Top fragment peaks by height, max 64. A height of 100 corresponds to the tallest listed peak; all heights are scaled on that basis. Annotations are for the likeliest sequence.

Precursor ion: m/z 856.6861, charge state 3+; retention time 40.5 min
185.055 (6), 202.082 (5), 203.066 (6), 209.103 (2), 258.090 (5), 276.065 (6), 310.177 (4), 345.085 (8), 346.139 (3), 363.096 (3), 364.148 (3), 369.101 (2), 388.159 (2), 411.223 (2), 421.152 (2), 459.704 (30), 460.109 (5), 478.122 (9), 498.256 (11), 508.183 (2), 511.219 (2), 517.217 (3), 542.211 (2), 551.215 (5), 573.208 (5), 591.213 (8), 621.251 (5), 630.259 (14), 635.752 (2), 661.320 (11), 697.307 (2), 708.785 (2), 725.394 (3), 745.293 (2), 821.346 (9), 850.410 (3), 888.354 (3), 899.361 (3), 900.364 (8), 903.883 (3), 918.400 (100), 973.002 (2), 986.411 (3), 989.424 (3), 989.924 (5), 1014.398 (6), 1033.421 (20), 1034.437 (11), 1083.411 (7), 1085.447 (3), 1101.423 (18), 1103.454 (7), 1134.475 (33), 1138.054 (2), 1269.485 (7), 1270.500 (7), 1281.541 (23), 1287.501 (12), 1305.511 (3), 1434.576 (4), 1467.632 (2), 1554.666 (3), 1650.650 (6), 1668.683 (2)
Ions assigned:
b2-H2O 185.055
internal-NS 202.082
b2 203.066
internal-AH 209.103
internal-PC(+57.02) 258.090
internal-C(+57.02)D 276.065
y2 310.177
b3-H2O 345.085
internal-FTD-H2O 346.139
b3 363.096
internal-FTD 364.148
internal-NSW 388.159
y3 411.223
internal-PC(+57.02)Y 421.152
y7++ 459.704
b4-H2O 460.109
b4 478.122
y4 498.256
internal-PC(+57.02)YS 508.183
y8++ 517.217
b10-H2O++ 542.211
b10++ 551.215
b5 591.213
y5 661.320
b12-H2O++ 708.785
y6 821.346
y7 918.400
y16++ 989.424
y16++ M+1 989.924
b9 1014.398
y8 1033.421
b10-H2O 1083.411
b10 1101.423
y9 1134.475
b11-H2O 1269.485
y10 1281.541
b11 1287.501
b12 1434.576
y11 1467.632
y12 1554.666
b14 1650.650
y13 1668.683
Possible sequences: {"N(+0.98)SC(+57.02)DLTAHNSWFTDPC(+57.02)YSTYK": 0.99}
PTMs: deamidation on N1, carbamidomethylation on C3 and carbamidomethylation on C16; Elemental formula: C111H154N28O39S2; Theoretical neutral mass: 2567.0369 Da; Error: -0.2 ppm; Matched intensity: 81%; Bonds covered: 16 of 20; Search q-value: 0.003; Protein match: SUEL-type lectin domain-containing protein (NEZAVI_LOCUS4999, A0A9P0EDJ1); Residues: 100-120; Neutral mass: 2567.036 Da; Order not fixed by the main ion series: N1-S2, T6-H8, Y20-K21

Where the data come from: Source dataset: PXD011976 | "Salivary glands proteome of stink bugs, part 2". The sample was sourced from Nezara viridula. The sample: material: salivary glands; sex and stage: mature female; extract: soluble protein extract, trypsin digest. The protease here was trypsin. Data were collected on Q Exactive Plus.